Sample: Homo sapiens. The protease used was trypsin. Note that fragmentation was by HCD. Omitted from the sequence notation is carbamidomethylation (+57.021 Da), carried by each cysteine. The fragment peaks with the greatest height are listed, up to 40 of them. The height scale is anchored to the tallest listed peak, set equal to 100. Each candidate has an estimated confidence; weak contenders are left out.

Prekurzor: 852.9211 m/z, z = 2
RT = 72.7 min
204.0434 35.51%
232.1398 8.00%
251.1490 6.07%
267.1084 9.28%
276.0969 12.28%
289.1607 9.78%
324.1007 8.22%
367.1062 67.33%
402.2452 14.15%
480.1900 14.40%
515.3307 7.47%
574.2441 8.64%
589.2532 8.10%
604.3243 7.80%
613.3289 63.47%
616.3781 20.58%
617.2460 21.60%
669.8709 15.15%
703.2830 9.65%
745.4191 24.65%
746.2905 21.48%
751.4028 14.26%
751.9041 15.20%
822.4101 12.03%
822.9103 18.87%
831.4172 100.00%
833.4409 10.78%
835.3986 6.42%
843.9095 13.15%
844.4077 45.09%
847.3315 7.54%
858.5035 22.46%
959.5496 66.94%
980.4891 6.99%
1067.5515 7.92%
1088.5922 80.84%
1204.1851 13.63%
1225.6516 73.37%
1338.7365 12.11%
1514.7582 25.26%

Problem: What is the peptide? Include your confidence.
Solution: [Carbamyl]-CYLHETLETIINR 0.99

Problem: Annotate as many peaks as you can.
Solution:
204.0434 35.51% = b1
232.1398 8.00% = unknown
251.1490 6.07% = internal-LH
267.1084 9.28% = internal-HE
276.0969 12.28% = unknown
289.1607 9.78% = y2
324.1007 8.22% = unknown
367.1062 67.33% = b2
402.2452 14.15% = y3
480.1900 14.40% = b3
515.3307 7.47% = y4
574.2441 8.64% = unknown
589.2532 8.10% = a4
604.3243 7.80% = y10-18^2
613.3289 63.47% = y10^2
616.3781 20.58% = y5
617.2460 21.60% = b4
669.8709 15.15% = y11^2
703.2830 9.65% = unknown
745.4191 24.65% = y6
746.2905 21.48% = b5
751.4028 14.26% = y12^2
751.9041 15.20% = y12^2 13C
822.4101 12.03% = unknown
822.9103 18.87% = unknown
831.4172 100.00% = unknown
833.4409 10.78% = unknown
835.3986 6.42% = unknown
843.9095 13.15% = parent-18^2
844.4077 45.09% = parent-17^2
847.3315 7.54% = b6
858.5035 22.46% = y7
959.5496 66.94% = y8
980.4891 6.99% = unknown
1067.5515 7.92% = unknown
1088.5922 80.84% = y9
1204.1851 13.63% = unknown
1225.6516 73.37% = y10
1338.7365 12.11% = y11
1514.7582 25.26% = unknown

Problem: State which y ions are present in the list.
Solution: y2, y3, y4, y5, y6, y7, y8, y9, y10, y11 and y12.

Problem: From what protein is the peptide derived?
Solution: 5'-AMP-activated protein kinase subunit gamma-1 (PRKAG1, P54619), residues 279 to 291.

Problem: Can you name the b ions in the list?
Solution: b1, b2, b3, b4, b5 and b6.

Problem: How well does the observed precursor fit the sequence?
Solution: Taking 852.9223 as the calculated m/z, the error equals -1.4 ppm.